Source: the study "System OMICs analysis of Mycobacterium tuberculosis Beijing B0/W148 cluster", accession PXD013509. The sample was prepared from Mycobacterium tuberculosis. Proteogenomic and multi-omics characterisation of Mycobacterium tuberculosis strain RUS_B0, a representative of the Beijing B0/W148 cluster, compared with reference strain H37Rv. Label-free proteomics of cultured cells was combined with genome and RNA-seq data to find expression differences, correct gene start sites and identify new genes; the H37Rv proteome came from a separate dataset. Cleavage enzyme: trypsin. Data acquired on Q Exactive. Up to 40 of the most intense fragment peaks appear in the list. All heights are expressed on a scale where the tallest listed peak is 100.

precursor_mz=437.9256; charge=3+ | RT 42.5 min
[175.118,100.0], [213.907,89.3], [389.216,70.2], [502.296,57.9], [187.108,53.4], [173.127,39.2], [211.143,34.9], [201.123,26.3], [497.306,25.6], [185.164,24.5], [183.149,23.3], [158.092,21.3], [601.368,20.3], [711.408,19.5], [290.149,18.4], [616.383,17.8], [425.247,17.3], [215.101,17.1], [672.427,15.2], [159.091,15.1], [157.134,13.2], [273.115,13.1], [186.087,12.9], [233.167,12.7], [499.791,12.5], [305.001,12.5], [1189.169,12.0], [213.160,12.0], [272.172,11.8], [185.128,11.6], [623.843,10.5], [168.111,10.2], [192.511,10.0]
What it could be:
1. TGKPLVDVIVDR | high
Mods: none
Backbone bonds with an ion: 6 of 11
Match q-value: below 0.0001
Precursor neutral mass: 1310.755 Da
Residues whose order the peaks leave open: T1-L5, V6-D7
Peak labels: 158.092 y1-NH3, 175.118 y1, 183.149 int PL-CO, 185.164 int LV-CO, 187.108 int VD-CO, 211.143 int PL, 213.160 int LV, 215.101 int VD, 273.115 y2-NH3, 290.149 y2, 389.216 y3, 497.306 b5, 502.296 y4, 601.368 y5, 711.408 b7